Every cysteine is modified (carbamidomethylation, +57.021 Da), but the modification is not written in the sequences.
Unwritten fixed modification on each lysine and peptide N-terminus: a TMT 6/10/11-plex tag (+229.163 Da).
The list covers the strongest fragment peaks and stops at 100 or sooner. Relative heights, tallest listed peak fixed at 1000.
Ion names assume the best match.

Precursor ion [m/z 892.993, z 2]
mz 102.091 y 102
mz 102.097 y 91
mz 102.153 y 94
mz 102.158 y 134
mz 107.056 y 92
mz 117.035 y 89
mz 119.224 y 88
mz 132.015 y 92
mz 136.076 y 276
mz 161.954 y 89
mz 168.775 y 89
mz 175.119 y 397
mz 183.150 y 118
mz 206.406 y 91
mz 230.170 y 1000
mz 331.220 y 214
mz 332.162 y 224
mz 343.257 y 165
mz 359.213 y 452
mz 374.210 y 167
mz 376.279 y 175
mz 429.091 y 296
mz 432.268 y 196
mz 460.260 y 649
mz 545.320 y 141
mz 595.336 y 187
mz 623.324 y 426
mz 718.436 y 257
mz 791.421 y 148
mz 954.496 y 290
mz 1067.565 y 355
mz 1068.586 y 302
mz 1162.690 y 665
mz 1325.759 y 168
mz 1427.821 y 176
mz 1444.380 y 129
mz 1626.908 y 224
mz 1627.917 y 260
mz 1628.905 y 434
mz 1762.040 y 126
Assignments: y1 +R 175.12, y6 718.44, b1 +E 359.21, b2 +T 460.26, b3 +Y 623.32, b5 +PA 791.42, b6 +Y 954.50, b7 +L 1067.57, a1 331.22, a2 432.27, a3 595.34, internal YPA 332.16, internal YLP 374.21, immonium Y 136.08, intact tag 230.17
Sequence: ETYPAYLPLYVAR
Confidence in the match: very strong, 99%
Other possibilities: none found
Elemental formula: C83[13C]4H130N17[15N]O22 | Calculated mass: 1783.9712 Da | Bonds covered: 7 of 12 | Source protein: Tripeptidyl-peptidase 2 (Tpp2, Q64560) | Protein's organism: Rattus norvegicus | Order taken from the database: P4-A5, P8-A12

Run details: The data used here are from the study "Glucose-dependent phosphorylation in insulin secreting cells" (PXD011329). The sample originates from Rattus norvegicus. Experimental condition: strain: INS-1E; material: cell lysate; medium: Krebs-Ringer bicarbonate HEPES buffer; multiplexed conditions: high glucose 16.7 mM and low glucose 2.5 mM at 5, 30 and 60 min. Peptides were generated by digestion with trypsin. Instrument used: LTQ Orbitrap Elite.